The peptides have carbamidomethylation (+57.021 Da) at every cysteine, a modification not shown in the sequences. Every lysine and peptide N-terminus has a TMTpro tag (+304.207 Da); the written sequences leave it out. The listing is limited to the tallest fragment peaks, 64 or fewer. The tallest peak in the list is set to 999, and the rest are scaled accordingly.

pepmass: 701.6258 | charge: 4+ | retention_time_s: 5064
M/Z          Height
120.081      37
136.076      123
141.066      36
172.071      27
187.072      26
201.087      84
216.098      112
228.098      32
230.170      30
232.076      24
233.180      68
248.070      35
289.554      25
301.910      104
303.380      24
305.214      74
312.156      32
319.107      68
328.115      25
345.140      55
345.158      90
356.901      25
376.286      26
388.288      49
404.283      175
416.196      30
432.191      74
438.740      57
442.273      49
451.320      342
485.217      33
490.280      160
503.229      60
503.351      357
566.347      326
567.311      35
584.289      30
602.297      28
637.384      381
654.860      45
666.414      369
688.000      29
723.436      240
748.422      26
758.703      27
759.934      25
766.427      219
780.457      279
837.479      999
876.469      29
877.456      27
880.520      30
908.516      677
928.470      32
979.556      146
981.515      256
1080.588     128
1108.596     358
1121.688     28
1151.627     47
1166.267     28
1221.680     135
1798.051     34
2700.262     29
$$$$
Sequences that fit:
1. VVYGGGAAEISCALAVSQEADK (confidence 99%)
PTMs: only the fixed ones
Precursor mass error: +0.8 ppm
Backbone bonds with an ion: 17 of 21
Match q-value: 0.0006
Precursor neutral mass: 2802.474 Da
Assignments:
m/z 136.08: immonium Y
m/z 172.07: GGG internal
m/z 187.07: AD internal
m/z 201.09: AE internal
m/z 216.10: SQ internal
m/z 232.08: CA internal
m/z 248.07: SC internal
m/z 305.21: cleaved tag
m/z 319.11: SCA internal
m/z 345.14: SQE internal
m/z 345.16: CAL internal
m/z 376.29: a1
m/z 404.28: b1
m/z 416.20: CALA internal
m/z 432.19: ISCA internal
m/z 438.74: y5-H2O++
m/z 451.32: y1
m/z 503.35: b2
m/z 566.35: y2
m/z 567.31: y8-H2O++
m/z 637.38: y3
m/z 666.41: b3
m/z 723.44: b4
m/z 748.42: y4-H2O
m/z 766.43: y4
m/z 780.46: b5
m/z 837.48: b6
m/z 876.47: y5-H2O
m/z 877.46: y5-NH3
m/z 880.52: a7
m/z 908.52: b7
m/z 979.56: b8
m/z 981.52: y6
m/z 1080.59: y7
m/z 1108.60: b9
m/z 1151.63: y8
m/z 1221.68: b10

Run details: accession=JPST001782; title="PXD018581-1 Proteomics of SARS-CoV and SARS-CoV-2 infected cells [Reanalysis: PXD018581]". Experimental condition: organism: Homo sapiens; strain: H1299; material: cells. Proteolytic enzyme: trypsin. Instrument: Q Exactive HF-X.